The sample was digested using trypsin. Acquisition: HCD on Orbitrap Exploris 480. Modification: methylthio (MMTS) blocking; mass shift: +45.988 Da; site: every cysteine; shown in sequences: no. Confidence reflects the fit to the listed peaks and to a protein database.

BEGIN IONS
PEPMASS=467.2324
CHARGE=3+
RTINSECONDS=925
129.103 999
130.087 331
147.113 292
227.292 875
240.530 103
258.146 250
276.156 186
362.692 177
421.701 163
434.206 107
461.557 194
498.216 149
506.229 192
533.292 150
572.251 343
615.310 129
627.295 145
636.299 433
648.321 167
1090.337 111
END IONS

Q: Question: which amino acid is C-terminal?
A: Lysine (K).

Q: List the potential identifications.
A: KKGEDGHDSGLEK (0.99)

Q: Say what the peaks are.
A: {"y1": 147.113, "y2": 276.156, "y5": 533.292, "y6": 648.321, "y8 2+": 421.701, "y11 2+": 572.251, "y12 2+": 636.299, "b2 2+": 129.103, "b6": 615.310, "b8 2+": 434.206, "b10 2+": 506.229, "b12 2+": 627.295, "y1-NH3": 130.087, "y2-H2O": 258.146, "p-NH3 3+": 461.557}

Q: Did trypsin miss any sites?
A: The missed-cleavage count is 2, with no cut after K1 and K2.

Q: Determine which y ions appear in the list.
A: y1, y2, y5, y6, y8, y11 and y12.

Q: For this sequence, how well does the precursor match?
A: Calculated m/z: 467.2319; error: +1.0 ppm.

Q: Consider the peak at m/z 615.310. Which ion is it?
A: The signal at m/z 615.310 corresponds to b6, namely the first 6 residues (KKGEDG), charge 1+.